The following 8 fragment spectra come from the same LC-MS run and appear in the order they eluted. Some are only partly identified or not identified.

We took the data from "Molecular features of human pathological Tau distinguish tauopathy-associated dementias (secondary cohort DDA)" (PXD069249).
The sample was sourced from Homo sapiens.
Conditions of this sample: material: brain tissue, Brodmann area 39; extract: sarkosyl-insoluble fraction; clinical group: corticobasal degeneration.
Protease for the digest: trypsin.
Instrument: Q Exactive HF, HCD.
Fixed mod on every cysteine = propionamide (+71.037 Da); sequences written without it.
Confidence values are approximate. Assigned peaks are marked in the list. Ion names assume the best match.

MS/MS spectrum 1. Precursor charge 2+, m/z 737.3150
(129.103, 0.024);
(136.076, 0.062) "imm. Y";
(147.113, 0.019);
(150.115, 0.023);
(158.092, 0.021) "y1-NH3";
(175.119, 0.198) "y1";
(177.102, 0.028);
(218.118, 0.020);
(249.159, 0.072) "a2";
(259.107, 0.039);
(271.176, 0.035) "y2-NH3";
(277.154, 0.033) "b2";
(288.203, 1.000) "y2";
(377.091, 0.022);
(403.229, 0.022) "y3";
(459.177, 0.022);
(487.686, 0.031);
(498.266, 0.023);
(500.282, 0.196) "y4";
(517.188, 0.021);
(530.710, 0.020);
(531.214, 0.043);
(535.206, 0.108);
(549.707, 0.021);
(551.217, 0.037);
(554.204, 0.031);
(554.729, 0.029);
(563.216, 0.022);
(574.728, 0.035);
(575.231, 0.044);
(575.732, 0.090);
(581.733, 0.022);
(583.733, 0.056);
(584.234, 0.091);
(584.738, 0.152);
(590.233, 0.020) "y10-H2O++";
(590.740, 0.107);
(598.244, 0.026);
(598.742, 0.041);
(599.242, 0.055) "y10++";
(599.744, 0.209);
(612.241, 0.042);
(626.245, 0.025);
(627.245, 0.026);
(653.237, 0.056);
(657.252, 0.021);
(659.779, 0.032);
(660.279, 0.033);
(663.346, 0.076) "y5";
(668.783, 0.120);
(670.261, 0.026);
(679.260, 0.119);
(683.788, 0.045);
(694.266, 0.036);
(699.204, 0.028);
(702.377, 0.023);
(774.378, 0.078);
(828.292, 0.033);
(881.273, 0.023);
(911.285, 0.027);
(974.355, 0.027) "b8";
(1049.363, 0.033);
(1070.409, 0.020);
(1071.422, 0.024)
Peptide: LYPPSAEYPDLR, carrying an iron(III) ion in place of three protons (+52.911 Da) at an undetermined site (0.90)
Organism: Homo sapiens

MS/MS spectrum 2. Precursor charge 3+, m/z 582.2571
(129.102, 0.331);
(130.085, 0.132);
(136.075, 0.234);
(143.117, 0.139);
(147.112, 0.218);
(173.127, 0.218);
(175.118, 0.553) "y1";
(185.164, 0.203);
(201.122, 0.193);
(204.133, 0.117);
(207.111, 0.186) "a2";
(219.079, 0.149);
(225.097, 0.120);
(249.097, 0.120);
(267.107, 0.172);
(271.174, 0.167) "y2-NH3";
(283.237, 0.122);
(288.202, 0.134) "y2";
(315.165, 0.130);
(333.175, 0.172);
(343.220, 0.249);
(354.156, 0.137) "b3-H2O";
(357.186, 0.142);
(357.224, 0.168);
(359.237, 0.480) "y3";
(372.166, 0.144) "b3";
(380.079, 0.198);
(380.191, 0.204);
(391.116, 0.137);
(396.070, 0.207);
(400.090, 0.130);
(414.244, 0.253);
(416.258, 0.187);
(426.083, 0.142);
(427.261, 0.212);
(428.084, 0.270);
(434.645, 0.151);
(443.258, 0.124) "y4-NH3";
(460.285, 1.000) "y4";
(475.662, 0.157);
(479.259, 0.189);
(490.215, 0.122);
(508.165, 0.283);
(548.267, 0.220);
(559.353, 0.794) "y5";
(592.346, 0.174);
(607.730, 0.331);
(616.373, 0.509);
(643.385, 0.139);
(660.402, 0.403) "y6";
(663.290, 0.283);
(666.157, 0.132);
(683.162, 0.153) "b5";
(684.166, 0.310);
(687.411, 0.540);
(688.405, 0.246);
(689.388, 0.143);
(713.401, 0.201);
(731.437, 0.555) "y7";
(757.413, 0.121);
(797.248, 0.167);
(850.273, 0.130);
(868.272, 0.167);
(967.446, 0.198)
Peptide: FSHEEIAM(+15.99)ATVTALR plus an iron(III) ion in place of three protons (+52.911 Da), site not determined (0.90)
Organism: Homo sapiens

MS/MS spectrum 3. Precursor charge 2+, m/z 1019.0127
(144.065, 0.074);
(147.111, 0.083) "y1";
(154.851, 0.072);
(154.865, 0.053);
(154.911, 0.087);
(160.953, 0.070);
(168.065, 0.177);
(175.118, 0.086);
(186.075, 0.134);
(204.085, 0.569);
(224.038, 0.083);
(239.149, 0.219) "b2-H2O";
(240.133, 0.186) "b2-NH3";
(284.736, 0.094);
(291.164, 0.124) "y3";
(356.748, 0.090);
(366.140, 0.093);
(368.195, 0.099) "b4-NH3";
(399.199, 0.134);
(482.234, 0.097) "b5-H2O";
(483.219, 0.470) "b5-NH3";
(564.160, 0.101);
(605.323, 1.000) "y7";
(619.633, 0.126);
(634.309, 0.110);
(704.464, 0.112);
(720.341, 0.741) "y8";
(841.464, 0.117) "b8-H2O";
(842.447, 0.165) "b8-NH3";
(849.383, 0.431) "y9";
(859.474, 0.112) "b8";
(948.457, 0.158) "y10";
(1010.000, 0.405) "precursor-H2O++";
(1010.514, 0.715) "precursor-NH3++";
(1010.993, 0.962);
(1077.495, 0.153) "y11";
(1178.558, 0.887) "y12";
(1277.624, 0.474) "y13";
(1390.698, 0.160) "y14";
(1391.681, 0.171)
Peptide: QKGADFLVTEVEN(+0.98)GGSLGSK (0.99)
Elemental formula: C87H141N23O33
Organism: Homo sapiens
Residues the ladder does not order: Q1-F6, G14-L17, G18-S19

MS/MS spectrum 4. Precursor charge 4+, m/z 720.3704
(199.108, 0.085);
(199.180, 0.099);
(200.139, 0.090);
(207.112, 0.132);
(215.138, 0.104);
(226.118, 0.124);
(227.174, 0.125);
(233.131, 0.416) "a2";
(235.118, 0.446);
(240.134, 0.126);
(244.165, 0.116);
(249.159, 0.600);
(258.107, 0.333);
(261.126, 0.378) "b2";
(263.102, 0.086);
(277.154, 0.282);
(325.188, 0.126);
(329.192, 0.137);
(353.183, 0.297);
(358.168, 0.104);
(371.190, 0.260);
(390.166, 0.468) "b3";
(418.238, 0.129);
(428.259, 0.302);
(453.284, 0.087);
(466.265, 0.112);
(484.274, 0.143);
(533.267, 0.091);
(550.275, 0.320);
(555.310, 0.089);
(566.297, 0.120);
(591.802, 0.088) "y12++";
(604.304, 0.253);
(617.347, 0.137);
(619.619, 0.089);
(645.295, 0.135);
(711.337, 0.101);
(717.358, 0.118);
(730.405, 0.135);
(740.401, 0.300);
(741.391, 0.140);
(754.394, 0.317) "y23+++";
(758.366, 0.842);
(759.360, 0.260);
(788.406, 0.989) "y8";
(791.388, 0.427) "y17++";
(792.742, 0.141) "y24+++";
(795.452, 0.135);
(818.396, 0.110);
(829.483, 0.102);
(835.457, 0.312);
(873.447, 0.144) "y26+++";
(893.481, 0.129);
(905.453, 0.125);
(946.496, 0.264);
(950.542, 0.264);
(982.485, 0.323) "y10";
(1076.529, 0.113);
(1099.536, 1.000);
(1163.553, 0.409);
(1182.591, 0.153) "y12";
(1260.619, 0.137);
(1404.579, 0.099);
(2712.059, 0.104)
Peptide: M(+15.99)LEIDPQKVNIN(+0.98)GGAVSLGHPIGMSGAR (0.80)

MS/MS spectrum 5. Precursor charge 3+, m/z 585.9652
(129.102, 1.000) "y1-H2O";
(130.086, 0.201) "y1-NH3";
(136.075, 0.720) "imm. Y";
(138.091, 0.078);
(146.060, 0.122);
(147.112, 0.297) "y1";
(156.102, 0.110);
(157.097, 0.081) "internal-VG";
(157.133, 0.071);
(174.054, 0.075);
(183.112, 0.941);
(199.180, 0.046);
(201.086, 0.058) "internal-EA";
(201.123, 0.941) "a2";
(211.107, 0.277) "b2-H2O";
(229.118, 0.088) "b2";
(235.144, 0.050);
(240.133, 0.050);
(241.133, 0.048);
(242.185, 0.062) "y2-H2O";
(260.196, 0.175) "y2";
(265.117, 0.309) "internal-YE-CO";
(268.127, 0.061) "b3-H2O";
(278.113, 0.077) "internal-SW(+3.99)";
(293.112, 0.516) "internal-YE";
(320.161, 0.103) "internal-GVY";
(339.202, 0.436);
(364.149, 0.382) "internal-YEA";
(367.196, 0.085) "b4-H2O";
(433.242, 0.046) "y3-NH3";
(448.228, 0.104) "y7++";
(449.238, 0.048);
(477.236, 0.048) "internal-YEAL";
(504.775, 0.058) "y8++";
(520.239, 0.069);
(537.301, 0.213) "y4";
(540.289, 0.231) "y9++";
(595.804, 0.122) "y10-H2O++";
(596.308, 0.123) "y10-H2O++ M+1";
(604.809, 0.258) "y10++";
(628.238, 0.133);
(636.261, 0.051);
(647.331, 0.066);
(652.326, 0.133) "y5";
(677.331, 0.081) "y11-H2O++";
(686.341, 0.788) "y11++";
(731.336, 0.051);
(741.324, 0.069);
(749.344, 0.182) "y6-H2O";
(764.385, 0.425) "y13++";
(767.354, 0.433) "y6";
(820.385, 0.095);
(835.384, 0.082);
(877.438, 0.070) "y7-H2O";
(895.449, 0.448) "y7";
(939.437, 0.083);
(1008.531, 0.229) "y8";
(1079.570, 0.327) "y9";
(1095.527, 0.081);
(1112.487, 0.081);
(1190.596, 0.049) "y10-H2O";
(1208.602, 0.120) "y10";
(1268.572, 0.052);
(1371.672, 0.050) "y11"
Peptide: EVGVYEALKDDSW(+3.99)LK (0.90)
Elemental formula: C79H122N18O27
Organism: Homo sapiens
Residues the ladder does not order: E1-V2, G3-V4, S12-W13

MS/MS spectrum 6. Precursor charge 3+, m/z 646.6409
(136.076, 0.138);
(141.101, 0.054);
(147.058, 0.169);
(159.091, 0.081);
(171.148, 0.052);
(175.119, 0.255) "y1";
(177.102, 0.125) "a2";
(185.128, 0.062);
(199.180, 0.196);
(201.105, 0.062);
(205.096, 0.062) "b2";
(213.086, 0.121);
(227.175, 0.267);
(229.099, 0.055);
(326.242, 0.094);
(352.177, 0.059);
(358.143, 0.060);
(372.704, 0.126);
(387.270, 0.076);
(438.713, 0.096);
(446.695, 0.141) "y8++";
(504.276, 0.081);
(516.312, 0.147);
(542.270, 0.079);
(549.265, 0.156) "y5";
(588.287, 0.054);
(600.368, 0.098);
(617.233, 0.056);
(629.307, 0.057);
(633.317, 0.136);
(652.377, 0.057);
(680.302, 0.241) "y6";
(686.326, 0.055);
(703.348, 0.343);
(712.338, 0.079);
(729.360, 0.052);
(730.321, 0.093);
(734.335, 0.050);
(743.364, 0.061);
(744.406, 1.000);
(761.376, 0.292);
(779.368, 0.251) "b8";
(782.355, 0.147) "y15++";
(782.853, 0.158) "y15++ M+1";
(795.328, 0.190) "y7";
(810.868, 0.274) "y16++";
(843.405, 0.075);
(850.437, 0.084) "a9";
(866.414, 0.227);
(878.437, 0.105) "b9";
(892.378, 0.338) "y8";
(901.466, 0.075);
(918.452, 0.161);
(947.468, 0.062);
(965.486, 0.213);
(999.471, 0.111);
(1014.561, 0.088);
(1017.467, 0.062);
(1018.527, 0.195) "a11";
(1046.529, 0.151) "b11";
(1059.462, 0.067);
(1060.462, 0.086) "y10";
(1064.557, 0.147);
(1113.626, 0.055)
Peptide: GFIGPGIDVPAPDMSTGER plus a sodium ion in place of a proton (+21.982 Da), site not determined (0.90)
Organism: Homo sapiens

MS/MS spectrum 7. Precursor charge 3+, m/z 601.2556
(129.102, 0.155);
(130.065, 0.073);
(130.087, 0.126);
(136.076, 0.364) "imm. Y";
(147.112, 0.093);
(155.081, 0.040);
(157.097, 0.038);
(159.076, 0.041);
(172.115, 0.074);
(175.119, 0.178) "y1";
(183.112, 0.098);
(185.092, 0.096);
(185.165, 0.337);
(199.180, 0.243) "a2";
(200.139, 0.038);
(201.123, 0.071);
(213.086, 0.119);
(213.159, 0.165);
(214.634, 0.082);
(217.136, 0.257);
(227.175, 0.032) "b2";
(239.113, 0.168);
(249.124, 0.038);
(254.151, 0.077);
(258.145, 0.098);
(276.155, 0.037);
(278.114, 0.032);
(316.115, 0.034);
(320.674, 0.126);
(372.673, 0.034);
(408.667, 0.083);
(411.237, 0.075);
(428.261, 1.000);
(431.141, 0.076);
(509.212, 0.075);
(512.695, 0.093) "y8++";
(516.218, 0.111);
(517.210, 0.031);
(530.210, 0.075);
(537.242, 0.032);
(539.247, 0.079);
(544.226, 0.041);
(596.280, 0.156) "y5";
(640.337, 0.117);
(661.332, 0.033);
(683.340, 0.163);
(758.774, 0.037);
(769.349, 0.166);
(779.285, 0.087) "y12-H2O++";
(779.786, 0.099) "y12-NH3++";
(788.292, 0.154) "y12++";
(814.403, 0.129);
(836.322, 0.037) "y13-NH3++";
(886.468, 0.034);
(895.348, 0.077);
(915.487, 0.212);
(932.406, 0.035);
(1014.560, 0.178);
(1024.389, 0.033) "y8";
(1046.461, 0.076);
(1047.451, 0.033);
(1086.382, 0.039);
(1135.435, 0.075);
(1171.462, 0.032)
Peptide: LISWYDNEFGYSNR plus a calcium ion in place of two protons (+37.947 Da), site not determined (0.35)

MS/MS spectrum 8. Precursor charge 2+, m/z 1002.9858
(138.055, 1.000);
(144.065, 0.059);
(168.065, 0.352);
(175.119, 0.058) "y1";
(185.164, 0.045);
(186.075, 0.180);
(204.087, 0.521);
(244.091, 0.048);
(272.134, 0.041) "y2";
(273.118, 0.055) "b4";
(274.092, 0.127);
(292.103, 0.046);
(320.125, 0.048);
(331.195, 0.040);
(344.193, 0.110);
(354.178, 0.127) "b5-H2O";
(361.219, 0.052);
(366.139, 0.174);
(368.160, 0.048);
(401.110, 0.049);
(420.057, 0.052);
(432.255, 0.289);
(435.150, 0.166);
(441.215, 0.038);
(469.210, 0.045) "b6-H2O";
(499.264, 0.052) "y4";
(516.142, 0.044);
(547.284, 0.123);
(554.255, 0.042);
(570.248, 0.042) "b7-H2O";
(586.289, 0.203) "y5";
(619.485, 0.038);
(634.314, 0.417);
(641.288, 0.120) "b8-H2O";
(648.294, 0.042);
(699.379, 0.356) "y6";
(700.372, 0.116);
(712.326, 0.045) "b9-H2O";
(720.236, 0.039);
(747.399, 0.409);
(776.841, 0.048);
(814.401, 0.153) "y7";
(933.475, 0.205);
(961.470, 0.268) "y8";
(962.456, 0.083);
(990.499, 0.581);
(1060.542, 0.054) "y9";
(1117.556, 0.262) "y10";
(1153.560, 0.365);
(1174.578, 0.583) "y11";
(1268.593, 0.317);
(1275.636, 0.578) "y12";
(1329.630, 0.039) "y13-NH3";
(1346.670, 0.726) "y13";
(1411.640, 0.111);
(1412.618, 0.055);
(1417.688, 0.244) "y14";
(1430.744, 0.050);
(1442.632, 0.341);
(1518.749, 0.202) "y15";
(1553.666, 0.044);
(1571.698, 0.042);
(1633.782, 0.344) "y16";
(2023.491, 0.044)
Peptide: GTGGVDTAATGGVFDISNLD(-18.01)R (0.90)
Elemental formula: C84H133N25O32
Organism: Homo sapiens
Residues the ladder does not order: G1-G4, N18-L19